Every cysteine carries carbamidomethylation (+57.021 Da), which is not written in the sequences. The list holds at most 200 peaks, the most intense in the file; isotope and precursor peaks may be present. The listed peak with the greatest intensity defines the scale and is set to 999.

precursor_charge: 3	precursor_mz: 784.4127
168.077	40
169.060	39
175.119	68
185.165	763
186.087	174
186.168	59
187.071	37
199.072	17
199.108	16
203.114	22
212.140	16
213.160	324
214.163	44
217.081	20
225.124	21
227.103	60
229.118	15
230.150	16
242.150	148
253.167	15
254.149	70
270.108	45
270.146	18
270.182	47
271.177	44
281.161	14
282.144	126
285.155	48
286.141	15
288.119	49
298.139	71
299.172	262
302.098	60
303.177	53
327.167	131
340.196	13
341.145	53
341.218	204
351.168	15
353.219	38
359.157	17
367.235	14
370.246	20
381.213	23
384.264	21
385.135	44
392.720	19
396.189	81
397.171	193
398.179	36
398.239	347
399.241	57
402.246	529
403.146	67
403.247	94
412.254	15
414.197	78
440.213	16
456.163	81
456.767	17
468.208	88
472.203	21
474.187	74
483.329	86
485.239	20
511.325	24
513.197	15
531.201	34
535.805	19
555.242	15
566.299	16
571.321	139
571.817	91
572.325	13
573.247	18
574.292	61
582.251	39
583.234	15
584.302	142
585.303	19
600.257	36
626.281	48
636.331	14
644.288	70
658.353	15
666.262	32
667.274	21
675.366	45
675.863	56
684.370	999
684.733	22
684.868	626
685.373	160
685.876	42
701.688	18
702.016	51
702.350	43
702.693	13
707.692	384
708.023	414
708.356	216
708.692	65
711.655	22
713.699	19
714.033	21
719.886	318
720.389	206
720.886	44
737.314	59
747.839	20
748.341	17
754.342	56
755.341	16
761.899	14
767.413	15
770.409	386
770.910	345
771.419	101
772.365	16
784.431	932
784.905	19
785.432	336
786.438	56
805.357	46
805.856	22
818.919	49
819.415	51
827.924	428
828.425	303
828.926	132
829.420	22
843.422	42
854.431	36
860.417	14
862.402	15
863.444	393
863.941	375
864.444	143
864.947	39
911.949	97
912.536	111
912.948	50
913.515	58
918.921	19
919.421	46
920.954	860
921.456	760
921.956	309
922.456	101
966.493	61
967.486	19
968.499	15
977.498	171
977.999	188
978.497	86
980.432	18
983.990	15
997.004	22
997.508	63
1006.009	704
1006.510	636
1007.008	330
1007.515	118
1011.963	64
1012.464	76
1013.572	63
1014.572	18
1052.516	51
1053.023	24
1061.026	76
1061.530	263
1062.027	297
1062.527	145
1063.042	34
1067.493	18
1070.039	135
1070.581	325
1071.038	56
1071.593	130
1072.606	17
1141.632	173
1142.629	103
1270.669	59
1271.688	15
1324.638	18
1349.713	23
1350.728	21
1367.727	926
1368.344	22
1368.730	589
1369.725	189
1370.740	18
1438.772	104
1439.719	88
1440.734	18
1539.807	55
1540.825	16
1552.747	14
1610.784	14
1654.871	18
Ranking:
1. VIQGIDADTAPEAGTKPLGDVGAR, 99%
PTMs: none
Monoisotopic mass: 2350.2129 Da
Precursor mass error: +1.5 ppm
Matched intensity: 73%
Backbone bonds with an ion: 19 of 23
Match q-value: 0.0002
Source protein: Ferredoxin oxidoreductase alpha subunit (FRAAL6799, Q0RAW8)
Protein positions: 621-644
Observed mass: 2350.216 Da
Explained peaks:
ion	m/z
y1	175.119
a2	185.165
QG internal	186.087
a2 isotope	186.168
DA internal	187.071
DT-H2O internal	199.072
PE-CO internal	199.108
TK-H2O internal	212.140
b2	213.160
b2 isotope	214.163
DT internal	217.081
PE internal	227.103
ID internal	229.118
TK internal	230.150
IQ internal	242.150
ADT-H2O internal	270.108
TAP internal	270.146
GID internal	286.141
ADT internal	288.119
APE internal	298.139
IQG internal	299.172
DAD internal	302.098
y3	303.177
b3	341.218
ADTA internal	359.157
a4	370.246
b4-NH3	381.213
y8++	392.720
b4	398.239
b4 isotope	399.241
y4	402.246
DADT internal	403.146
y4 isotope	403.247
IQGI internal	412.254
QGID internal	414.197
y9++	456.767
a5	483.329
b5	511.325
y11++	535.805
y12++	571.321
y6	574.292
PEAGTK internal	584.302
PEAGTK internal isotope	585.303
y14-H2O++	675.366
y14-H2O++ isotope	675.863
y14++	684.370
y14++ isotope	684.868
y14++ 2nd isotope	685.373
y14++ 3rd isotope	685.876
y22+++	713.699
y22+++ isotope	714.033
y15++	719.886
y15++ isotope	720.389
y15++ 2nd isotope	720.886
y16-NH3++	761.899
y8-NH3	767.413
y16++	770.409
y16++ isotope	770.910
y17-H2O++	818.919
y17-H2O++ isotope	819.415
y17++	827.924
y17++ isotope	828.425
y17++ 2nd isotope	828.926
y18-H2O++	854.431
y18++	863.444
y18++ isotope	863.941
y18++ 2nd isotope	864.444
y18++ 3rd isotope	864.947
y19-H2O++	911.949
y9	912.536
y19++	920.954
y19++ isotope	921.456
y19++ 2nd isotope	921.956
y19++ 3rd isotope	922.456
b10-H2O	966.493
y20++	977.498
y20++ isotope	977.999
y20++ 2nd isotope	978.497
y21-H2O++	997.004
y21++	1006.009
y21++ isotope	1006.510
y21++ 2nd isotope	1007.008
y21++ 3rd isotope	1007.515
y10	1013.572
y10 isotope	1014.572
y22-H2O++	1061.026
y22-NH3++	1061.530
y22-NH3++ isotope	1062.027
y22-NH3++ 2nd isotope	1062.527
y22++	1070.039
y12	1141.632
y12 isotope	1142.629
y13	1270.669
y14-H2O	1349.713
y14-H2O isotope	1350.728
y14	1367.727
y14 isotope	1368.730
y14 2nd isotope	1369.725
y14 3rd isotope	1370.740
y15	1438.772
y16	1539.807

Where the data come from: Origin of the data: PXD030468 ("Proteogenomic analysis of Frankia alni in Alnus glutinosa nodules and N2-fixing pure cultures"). Material from Frankia alni was analysed. Recorded for this sample: strain: ACN14a. The sample was digested using trypsin. Acquisition instrument: Q Exactive HF.